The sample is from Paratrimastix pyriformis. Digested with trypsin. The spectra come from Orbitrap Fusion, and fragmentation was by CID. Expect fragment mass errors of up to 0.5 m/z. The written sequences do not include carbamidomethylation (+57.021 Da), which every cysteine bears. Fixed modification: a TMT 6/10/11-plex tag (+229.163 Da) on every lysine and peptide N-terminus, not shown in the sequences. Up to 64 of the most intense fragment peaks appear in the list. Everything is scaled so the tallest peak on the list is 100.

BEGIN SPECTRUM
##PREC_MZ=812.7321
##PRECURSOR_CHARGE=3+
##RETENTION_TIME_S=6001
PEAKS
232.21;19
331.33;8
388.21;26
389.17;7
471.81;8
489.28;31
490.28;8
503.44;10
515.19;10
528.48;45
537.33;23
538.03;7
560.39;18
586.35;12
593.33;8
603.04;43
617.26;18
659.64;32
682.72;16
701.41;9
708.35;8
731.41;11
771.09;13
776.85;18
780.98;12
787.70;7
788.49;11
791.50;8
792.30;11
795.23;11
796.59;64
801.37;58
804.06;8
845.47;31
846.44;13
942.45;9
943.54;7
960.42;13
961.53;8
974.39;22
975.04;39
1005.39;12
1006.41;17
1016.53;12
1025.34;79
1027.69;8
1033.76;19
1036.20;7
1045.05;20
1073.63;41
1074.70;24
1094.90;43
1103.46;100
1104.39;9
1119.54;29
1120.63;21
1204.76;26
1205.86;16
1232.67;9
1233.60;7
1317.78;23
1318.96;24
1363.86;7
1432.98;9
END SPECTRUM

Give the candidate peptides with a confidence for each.
TALADGDSIMINCGGNQTGVGR
Match confidence: 0.99
Not ruled out: none

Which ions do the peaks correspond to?
232.21 (y(2)); 388.21 (y(4)); 389.17 (y(4)+i); 489.28 (y(5)); 490.28 (y(5)+i); 503.44 (y(10)^2); 537.33 (b(9)^2); 560.39 (y(11)^2); 586.35 (b(4)); 603.04 (b(10)^2); 617.26 (y(6) or y(12)^2); 659.64 (b(11)^2); 682.72 (y(13)^2); 701.41 (b(5)); 731.41 (y(7)); 787.70 (b(13)-H2O^2); 788.49 (y(8)); 796.59 (b(13)^2); 845.47 (y(9)); 846.44 (y(9)+i); 942.45 (b(8)-H2O); 960.42 (b(8)); 974.39 (b(17)^2); 1005.39 (y(10)); 1025.34 (b(18)^2); 1073.63 (b(9)); 1074.70 (b(9)+i); 1103.46 (b(20)^2); 1119.54 (y(11)); 1120.63 (y(11)+i); 1204.76 (b(10)); 1205.86 (b(10)+i); 1232.67 (y(12)); 1233.60 (y(12)+i); 1317.78 (b(11)); 1363.86 (y(13))

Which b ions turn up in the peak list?
b4, b5, b8, b9, b10, b11, b13, b17, b18 and b20.